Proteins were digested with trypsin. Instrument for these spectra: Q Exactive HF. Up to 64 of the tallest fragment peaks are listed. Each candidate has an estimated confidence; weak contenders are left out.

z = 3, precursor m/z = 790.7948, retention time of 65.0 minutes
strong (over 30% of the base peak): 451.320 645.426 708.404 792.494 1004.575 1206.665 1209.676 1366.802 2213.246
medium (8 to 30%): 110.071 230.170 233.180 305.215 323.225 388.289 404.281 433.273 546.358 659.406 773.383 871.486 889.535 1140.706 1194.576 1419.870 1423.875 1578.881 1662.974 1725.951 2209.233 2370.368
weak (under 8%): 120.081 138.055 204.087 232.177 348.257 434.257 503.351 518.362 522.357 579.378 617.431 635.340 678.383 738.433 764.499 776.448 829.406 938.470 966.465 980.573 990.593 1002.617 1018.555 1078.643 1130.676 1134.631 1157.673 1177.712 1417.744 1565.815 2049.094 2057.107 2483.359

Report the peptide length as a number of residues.
12 residues long.

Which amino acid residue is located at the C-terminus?
Lysine [K].

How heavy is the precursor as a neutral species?
2369.363 Da [(m/z − 1.00728) × 3].

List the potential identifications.
[TMTpro]-QLVFPDPEK[TMTpro]PC[Carbamidomethyl]K[TMTpro], 0.99

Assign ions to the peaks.
120.081 immonium F, 305.215 intact tag, 433.273 b1, 451.320 y1, 518.362 a2, 546.358 b2, 617.431 a3, 645.426 b3, 659.406 int. PEK[TMTpro], 708.404 y3, 764.499 a4, 792.494 b4, 871.486 int. PDPEK[TMTpro], 1004.575 b6, 1140.706 y4, 1366.802 y6, 1578.881 y8, 1662.974 b9, 1725.951 y9, 2370.368 parent

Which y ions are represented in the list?
y1, y3, y4, y6, y8 and y9.

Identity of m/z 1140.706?
Ion y4 is the peak at m/z 1140.706: the last 4 residues (KPCK), charge 1+.

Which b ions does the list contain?
b1, b2, b3, b4, b6 and b9.